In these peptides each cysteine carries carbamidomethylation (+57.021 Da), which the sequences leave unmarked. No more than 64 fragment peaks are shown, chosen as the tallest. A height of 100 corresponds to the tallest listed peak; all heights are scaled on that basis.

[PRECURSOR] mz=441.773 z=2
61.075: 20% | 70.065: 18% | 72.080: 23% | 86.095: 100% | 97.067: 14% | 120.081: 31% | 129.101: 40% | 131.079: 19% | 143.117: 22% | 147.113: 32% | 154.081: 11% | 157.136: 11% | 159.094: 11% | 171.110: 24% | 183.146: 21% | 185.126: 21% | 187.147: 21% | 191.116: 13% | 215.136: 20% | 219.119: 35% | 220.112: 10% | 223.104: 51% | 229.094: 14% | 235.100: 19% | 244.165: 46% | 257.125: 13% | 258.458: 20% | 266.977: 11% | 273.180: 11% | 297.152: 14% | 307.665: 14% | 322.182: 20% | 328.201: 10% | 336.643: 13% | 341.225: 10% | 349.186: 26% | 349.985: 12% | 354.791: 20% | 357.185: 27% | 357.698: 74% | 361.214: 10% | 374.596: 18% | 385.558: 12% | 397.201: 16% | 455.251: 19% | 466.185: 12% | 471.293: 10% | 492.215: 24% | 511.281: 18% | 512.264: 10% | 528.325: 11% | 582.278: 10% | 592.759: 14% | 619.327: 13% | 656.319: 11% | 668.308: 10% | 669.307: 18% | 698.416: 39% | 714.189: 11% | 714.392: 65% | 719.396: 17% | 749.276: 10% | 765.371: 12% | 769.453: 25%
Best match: IANLNIPK, probability 0.98
Modifications: none
Molecular formula: C40H71N11O11
Monoisotopic mass: 881.5335 Da
From protein: Lysine--tRNA ligase (L484_016748, W9QVJ5)
Position in protein: 432-439
Measured neutral mass: 881.531 Da
Stretches of unproven order: N3-L4, N5-I6
Fragment ions: 70.065 Imm-P, 86.095 Imm-L/I, 129.101 y1-18, 147.113 y1, 157.136 a2, 185.126 b2, 244.165 y2, 471.293 y4, 698.416 y6, 719.396 b7-17, 769.453 y7

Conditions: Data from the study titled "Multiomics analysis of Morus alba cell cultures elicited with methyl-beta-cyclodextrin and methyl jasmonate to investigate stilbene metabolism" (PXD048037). The sample was sourced from Morus alba. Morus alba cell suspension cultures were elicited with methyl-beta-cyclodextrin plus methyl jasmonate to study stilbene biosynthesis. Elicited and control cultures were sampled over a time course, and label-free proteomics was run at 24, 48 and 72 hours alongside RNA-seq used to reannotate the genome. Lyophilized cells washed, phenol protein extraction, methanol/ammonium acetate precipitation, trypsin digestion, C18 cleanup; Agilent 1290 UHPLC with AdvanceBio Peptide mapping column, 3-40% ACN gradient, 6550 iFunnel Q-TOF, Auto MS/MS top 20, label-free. Sample details: material: suspension culture cells; extract: total protein, phenol extraction, tryptic digest. The protein sample was treated with trypsin for digestion. Acquired on 6550 iFunnel Q-TOF LC/MS with CID.